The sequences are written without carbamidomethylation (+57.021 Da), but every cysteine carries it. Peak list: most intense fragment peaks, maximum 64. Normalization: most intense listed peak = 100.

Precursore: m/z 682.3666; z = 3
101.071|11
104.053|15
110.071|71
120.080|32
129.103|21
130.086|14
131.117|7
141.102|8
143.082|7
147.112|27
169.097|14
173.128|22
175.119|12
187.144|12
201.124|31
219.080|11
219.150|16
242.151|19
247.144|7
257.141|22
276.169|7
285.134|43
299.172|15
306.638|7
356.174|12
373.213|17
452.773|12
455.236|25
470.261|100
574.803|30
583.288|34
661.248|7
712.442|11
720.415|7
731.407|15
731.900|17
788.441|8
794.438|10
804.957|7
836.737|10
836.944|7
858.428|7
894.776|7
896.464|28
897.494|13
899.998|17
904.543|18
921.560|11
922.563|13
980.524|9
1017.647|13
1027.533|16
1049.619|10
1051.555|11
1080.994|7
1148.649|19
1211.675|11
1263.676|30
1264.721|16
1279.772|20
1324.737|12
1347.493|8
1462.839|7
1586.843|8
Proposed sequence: HFAVQVVDMLALHLPPEK isolated at M+1
Est. probability: 80%
Other candidates: HFAVQ(deam)VVDMLALHLPPEK (prob. 10%)
Either deamidation, or the instrument picked a heavier isotope.
Protein match: Importin-4 (IPO4, Q8TEX9)
Fragment annotation for the leading candidate:
- y4+, 470.261
- immonium H, 110.071
- b2+, 285.134
- b5+, 583.288
- immonium F, 120.080
- y11+, 1263.676
- b8+, 896.464
- y1+, 147.112
- b4+, 455.236
- a2+, 257.141
- y1-H2O+, 129.103
- y10+, 1148.649
- y8+, 904.543
- y3+, 373.213
- immonium M, 104.053
- y13++, 731.407
- internal-AVQ, 299.172
- y1-NH3+, 130.086
- y8++, 452.773
- b3+, 356.174
- immonium Q, 101.071
- y6+, 720.415

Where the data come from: Origin (species): Homo sapiens. The digestion used trypsin. MS/MS fragmentation: HCD.